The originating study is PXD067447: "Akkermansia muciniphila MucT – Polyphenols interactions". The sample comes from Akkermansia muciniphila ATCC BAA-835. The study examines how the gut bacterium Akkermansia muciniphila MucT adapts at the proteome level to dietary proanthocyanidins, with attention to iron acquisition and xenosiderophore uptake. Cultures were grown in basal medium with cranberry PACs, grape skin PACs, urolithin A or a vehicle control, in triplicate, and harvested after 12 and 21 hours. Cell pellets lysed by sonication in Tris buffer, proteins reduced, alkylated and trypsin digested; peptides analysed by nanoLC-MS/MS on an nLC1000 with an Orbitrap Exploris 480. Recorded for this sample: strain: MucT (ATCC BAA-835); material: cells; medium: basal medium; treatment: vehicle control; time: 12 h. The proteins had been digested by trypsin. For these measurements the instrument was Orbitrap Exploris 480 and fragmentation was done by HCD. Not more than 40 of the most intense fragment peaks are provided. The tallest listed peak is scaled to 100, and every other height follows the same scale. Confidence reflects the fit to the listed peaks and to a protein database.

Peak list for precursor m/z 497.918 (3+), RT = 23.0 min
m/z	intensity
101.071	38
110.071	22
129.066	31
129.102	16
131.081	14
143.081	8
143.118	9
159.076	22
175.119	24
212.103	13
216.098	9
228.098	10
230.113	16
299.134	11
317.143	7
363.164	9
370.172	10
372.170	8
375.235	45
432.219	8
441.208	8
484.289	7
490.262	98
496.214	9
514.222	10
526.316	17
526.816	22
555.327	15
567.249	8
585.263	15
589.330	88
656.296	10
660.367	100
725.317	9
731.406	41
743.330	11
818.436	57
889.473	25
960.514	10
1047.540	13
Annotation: 175.119 is y1 | 375.235 is y3 | 490.262 is y4 | 589.330 is y5 | 660.367 is y6 | 731.406 is y7 | 818.436 is y8 | 889.473 is y9 | 960.514 is y10 | 1047.540 is y11 | 129.066 is b2 | 216.098 is b3 | 514.222 is b7-H2O | 585.263 is b8-H2O | 656.296 is b9-H2O | 743.330 is b10-H2O | 101.071 is a2 | 131.081 is internal-AS-CO | 143.081 is internal-AA | 159.076 is internal-AS | 212.103 is internal-SAA-H2O | 230.113 is internal-SAA | 317.143 is internal-ASSA
Top hit: GASSAASAASAAVDTVR [very high, 99%]
PTMs: none
Calculated monoisotopic mass: 1490.7325 Da
Intensity explained: 78%
Cleavages seen: 12 of 16
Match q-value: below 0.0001
Taxon: Akkermansia muciniphila
Precursor neutral mass: 1490.732 Da
Residues the ladder does not order: G1-A2, S4-A6, T15-V16